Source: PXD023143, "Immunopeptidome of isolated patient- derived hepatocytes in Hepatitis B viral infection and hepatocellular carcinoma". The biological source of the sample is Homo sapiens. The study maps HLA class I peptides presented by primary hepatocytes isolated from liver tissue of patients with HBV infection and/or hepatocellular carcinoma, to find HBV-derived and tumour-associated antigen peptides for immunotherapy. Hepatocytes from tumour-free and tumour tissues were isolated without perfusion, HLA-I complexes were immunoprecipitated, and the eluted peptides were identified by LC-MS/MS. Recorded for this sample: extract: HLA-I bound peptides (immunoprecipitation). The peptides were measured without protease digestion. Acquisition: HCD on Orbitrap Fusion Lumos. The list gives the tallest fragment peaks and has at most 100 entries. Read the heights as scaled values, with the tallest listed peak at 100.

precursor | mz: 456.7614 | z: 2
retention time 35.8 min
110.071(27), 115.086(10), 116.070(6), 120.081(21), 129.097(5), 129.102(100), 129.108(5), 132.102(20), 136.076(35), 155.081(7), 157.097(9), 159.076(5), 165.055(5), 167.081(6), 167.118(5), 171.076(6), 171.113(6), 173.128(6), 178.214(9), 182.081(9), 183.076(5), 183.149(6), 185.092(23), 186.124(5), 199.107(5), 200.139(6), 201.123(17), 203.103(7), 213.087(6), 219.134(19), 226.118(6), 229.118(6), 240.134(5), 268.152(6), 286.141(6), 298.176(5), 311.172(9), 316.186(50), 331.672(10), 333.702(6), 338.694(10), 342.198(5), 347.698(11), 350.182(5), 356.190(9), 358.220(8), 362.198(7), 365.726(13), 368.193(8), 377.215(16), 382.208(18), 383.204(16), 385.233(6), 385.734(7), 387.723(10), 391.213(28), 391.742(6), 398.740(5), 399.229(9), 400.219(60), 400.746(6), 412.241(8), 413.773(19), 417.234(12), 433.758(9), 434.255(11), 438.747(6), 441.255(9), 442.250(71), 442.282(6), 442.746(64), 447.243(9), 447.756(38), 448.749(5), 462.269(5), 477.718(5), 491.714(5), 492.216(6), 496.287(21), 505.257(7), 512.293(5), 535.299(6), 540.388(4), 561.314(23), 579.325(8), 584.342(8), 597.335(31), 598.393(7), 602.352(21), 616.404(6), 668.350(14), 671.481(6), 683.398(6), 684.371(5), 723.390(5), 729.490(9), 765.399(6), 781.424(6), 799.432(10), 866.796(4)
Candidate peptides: {"(pyro)-QAKGKTPSL": "99%"}
Mods: cyclisation to pyroglutamate on the N-terminus
Elemental formula: C40H69N11O13
Calculated mass: 911.5076 Da
Precursor mass error: +0.7 ppm
Explained intensity: 30%
Bond coverage: 7 of 8
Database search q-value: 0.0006
Protein: Signal transducer and activator of transcription 2 (STAT2, P52630)
Observed mass: 911.508 Da
Assignments: 132.102 = y1+, 155.081 = a2+, 183.076 = b2+, 201.123 = y2-H2O+, 219.134 = y2+, 240.134 = b5-NH3++, 286.141 = internal TPS, 298.176 = y3-H2O+, 311.172 = b3+, 316.186 = y3+, 338.694 = b7-H2O++, 347.698 = b7++, 350.182 = b4-H2O+, 365.726 = y7++, 368.193 = b4+, 382.208 = b8-H2O++, 391.213 = b8++, 417.234 = y4+, 447.756 = prec-H2O++, 496.287 = b5+, 579.325 = b6-H2O+, 584.342 = y6-H2O+, 597.335 = b6+, 602.352 = y6+, 781.424 = b8+